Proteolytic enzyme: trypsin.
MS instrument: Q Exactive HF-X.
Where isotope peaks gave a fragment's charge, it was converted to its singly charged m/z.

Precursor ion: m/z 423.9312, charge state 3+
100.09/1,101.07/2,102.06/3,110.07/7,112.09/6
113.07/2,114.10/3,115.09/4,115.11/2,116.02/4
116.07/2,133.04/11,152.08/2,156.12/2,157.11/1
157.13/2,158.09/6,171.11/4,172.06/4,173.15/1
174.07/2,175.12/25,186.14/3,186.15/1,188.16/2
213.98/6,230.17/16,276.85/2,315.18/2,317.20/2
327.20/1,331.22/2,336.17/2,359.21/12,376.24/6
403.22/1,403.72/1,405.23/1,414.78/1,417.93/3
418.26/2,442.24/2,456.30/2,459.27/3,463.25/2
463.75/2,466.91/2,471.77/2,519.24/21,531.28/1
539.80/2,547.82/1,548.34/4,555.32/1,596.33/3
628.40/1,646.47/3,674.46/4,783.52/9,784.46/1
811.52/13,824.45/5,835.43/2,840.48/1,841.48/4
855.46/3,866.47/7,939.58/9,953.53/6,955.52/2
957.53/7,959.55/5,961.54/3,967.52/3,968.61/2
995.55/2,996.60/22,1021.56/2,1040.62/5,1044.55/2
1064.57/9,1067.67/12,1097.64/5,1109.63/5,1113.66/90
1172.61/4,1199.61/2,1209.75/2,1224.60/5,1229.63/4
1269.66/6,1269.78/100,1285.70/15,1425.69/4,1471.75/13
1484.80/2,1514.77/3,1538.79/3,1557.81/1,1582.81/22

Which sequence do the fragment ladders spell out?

The neutral mass of the precursor (m/z 423.9312, 3+) is 1268.772 Da.

y ladder from the C-terminus, baseline water + proton = 19.018:
y1 175.12: +156.10 = R
y? 459.27: +284.15 = a gap that may be Q + R (this step gives no order)
y? 596.33: +137.06 = H
Remainder from the last y ion to MH+: 673.45 = a gap that may be K(+229.16) + S, after taking off the terminal +229.16 (this step gives no order)

b ladder (N-terminus first), start = proton (1.007):
b1 317.20: +316.19 = S with the terminal +229.16
b2 674.46: +357.26 = K(+229.16)
b3 811.52: +137.06 = H
b4 939.58: +128.06 = Q
b5 996.60: +57.02 = G
Final b -> MH+ less water: 255.17 = a gap that may be R + V (this step gives no order)

Between the cleavages of b 996.60 and y 175.12, by the precursor mass: 99.07 = V

Assigned peptide [TMT6plex]-SK[TMT6plex]HQGVR, theoretical mass 1268.772 Da.

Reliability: almost certain
Fragment matches: imm(Q) = 101.07 | imm(H) = 110.07 | imm(R-NH3) = 112.09 | y1-H2O = 157.11 | y1-NH3 = 158.09 | y1 = 175.12 | whole tag = 230.17 | b1 = 317.20 | parent-H2O+++ = 417.93 | parent-NH3+++ = 418.26 | y4-NH3 = 442.24 | y4 = 459.27 | b6++ = 548.34 | y5 = 596.33 | a2 = 646.47 | b2 = 674.46 | a3 = 783.52 | b3 = 811.52 | b4 = 939.58 | a5 = 968.61 | b5 = 996.60 | parent = 1269.78